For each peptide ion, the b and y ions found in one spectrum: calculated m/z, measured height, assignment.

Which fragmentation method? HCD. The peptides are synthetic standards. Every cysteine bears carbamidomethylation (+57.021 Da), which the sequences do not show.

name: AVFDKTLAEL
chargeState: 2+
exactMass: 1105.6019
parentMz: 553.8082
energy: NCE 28
productMz: [132.102,171.113,261.145,318.181,332.182,433.208,468.755,546.313,561.303,662.351,674.408,775.435,789.435,846.472,936.504,975.515]
I: [32,45,7,3,4,3,7,2,3,4,9,10,21,21,100,21]
ann: ["y1","b2","y2","b3","y3","b4","y8 2+","y5","b5","b6","y6","b7","y7","b8","y8","b9"]

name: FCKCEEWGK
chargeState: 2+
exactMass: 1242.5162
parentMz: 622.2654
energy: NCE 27
productMz: [147.113,204.134,308.106,390.214,436.201,468.716,519.256,548.731,596.232,648.299,725.275,808.329,854.317,936.424,1040.396,1096.455]
I: [21,49,55,34,4,29,13,93,7,14,7,65,16,100,13,9]
ann: ["y1","y2","b2","y3","b3","y7 2+","y4","y8 2+","b4","y5","b5","y6","b6","y7","b7","y8"]

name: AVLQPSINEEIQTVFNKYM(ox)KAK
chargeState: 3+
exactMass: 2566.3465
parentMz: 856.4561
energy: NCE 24
productMz: [171.113,284.197,412.255,929.972,986.514,1030.030,1078.556,1142.586,1199.128]
I: [13,12,8,4,2,3,100,5,5]
ann: ["b2","b3","b4","y15 2+","y16 2+","y17 2+","y18 2+","y19 2+","y20 2+"]

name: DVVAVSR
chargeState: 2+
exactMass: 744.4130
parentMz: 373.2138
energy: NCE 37
productMz: [175.119,215.103,262.151,314.171,361.219,432.257,531.325]
I: [58,39,16,3,32,100,96]
ann: ["y1","b2","y2","b3","y3","y4","y5"]

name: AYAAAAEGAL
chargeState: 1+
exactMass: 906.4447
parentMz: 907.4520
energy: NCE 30
productMz: [132.102,203.139,235.108,260.160,306.145,377.182,389.203,448.219,460.240,519.256,531.277,602.314,648.299,705.320,776.357]
I: [7,5,31,9,100,92,9,91,11,42,8,5,13,28,9]
ann: ["y1","y2","b2","y3","b3","b4","y4","b5","y5","b6","y6","y7","b7","b8","b9"]

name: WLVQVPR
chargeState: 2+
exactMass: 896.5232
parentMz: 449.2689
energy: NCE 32
productMz: [175.119,272.172,300.171,371.240,399.239,499.299,598.367,711.451]
I: [4,74,18,11,2,37,100,45]
ann: ["y1","y2","b2","y3","b3","y4","y5","y6"]

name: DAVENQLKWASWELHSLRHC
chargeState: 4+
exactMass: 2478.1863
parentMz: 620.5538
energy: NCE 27
productMz: [179.048,187.071,286.140,316.107,405.195,461.737,472.209,526.259,570.616,608.310,619.298,650.997,662.814,672.325,689.011,698.333,732.025,765.048,770.368,788.727,791.373,809.384,855.420,898.463,911.962]
I: [11,33,8,3,4,4,1,2,2,2,4,2,14,5,24,9,84,100,2,2,14,3,4,1,2]
ann: ["y1","b2","b3","y2","y6 2+","y7 2+","y3","y8 2+","y13 3+","y14 3+","y9 2+","y15 3+","y10 2+","y5","y16 3+","y11 2+","y17 3+","y18 3+","b7","y19 3+","y12 2+","y6","y13 2+","b8","y14 2+"]

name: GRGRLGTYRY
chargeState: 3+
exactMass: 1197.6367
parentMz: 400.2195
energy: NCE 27
productMz: [182.081,214.130,270.672,299.183,301.650,330.161,338.182,349.706,431.238,464.754,493.264,501.246,602.293,659.315,772.399]
I: [13,45,3,3,6,2,11,14,23,3,100,42,28,41,15]
ann: ["y1","b2","b5 2+","b6 2+","y4 2+","y5 2+","y2","b7 2+","b8 2+","y7 2+","y8 2+","y3","y4","y5","y6"]